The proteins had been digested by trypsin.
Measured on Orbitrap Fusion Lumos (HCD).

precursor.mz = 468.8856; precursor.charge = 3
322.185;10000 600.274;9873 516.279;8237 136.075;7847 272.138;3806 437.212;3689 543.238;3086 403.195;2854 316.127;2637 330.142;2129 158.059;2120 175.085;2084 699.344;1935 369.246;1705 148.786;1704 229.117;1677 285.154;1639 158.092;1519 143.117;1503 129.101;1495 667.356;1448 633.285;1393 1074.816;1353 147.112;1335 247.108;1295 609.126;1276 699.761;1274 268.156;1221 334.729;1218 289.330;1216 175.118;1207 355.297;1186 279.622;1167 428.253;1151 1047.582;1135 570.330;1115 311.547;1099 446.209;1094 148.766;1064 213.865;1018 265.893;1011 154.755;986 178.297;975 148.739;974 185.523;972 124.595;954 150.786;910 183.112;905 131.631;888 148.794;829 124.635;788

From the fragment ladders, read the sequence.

The precursor at m/z 468.8856 with charge 3+ has a neutral mass of 1403.635 Da.

We read the y series from the C-terminus, starting from water plus a proton (19.018):
y1 175.118: +156.100 = R
y2 322.185: +147.067 = F
y3 437.212: +115.027 = D
y4 600.274: +163.062 = Y
y5 699.344: +99.070 = V
Last y ion to MH+: 705.30 = a gap, left open

Beginning at a proton (1.007), read the b ions from the N-terminus:
b ion 285.154: +284.147 = a gap (could be F + H, or Q + R, in either order)
b ion 543.238: +258.084 = perhaps E + E

From b 543.238, y 699.344 and the neutral mass: 163.07 = Y

Putting the steps together: [284.147 Da][258.084 Da]YVYDFR. This is not a full sequence.

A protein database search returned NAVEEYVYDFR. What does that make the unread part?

284.147 Da is NAV, whose residues add up to 284.148.
258.084 Da is EE, whose residues add up to 258.085.
Its calculated mass is 1403.636 Da, and the precursor gives 1403.635.

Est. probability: 99%
Interpreted peaks:
175.118: y1
322.185: y2
437.212: y3
600.274: y4
699.344: y5
285.154: b3
543.238: b5
158.092: a2
136.075: immonium Y